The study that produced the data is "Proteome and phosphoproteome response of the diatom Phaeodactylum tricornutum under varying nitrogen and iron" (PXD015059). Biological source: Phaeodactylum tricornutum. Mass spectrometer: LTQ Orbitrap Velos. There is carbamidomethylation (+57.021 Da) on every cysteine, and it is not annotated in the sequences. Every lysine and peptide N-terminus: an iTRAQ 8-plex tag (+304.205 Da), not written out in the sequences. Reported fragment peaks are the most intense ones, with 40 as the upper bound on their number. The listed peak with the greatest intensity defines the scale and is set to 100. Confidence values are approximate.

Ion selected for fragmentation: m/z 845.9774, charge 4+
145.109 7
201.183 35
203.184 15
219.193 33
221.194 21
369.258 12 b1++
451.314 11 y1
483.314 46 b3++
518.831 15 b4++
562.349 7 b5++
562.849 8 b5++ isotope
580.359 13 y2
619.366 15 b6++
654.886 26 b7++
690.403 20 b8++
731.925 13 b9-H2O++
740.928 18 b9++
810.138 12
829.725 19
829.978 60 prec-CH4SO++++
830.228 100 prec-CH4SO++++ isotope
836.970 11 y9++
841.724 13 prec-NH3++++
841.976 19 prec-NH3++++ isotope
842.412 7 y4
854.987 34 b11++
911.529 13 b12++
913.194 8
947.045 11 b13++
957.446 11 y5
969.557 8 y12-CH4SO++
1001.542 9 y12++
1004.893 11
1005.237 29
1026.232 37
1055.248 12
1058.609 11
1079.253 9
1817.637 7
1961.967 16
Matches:
* KLDASNAATLDIAKVDM(+15.99)DEK (0.99)
Calculated mass: 3379.8944 Da; Share of listed intensity explained: 64%; Precursor neutral mass: 3379.880 Da